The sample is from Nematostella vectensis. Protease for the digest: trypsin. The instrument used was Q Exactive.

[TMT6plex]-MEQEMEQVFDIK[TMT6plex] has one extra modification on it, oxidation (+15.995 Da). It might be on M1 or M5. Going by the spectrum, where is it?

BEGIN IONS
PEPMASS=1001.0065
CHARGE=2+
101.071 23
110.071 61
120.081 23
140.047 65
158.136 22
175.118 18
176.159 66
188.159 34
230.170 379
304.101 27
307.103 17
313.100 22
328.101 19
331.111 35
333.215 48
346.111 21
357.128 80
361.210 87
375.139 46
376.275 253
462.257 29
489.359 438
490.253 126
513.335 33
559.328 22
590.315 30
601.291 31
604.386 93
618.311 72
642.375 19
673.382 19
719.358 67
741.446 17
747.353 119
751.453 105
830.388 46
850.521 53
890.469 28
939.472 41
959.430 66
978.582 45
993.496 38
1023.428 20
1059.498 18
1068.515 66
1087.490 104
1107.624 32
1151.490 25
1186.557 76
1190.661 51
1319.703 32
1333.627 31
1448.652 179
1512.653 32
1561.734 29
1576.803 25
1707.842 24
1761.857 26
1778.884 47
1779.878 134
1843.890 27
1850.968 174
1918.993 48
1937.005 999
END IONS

Modification site M5, peptide [TMT6plex]-MEQEM[Oxidation]EQVFDIK[TMT6plex]. b1 at 361.210, b2 at 490.253 and b4 at 747.353: consistent with M5, not with M1.

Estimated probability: 0.99
What each peak is: 101.071 = Q immonium, 120.081 = F immonium, 230.170 = tag ion, 333.215 = a1, 361.210 = b1, 376.275 = y1, 462.257 = a2, 489.359 = y2, 490.253 = b2, 590.315 = a3, 604.386 = y3, 618.311 = b3, 719.358 = a4, 747.353 = b4, 751.453 = y4, 830.388 = b5-CH4SO, 850.521 = y5, 959.430 = b6-CH4SO, 978.582 = y6, 1023.428 = b6, 1087.490 = b7-CH4SO, 1107.624 = y7, 1151.490 = b7, 1186.557 = b8-CH4SO, 1190.661 = y8-CH4SO, 1319.703 = y9-CH4SO, 1333.627 = b9-CH4SO, 1448.652 = b10-CH4SO, 1512.653 = b10, 1561.734 = b11-CH4SO, 1576.803 = y11-CH4SO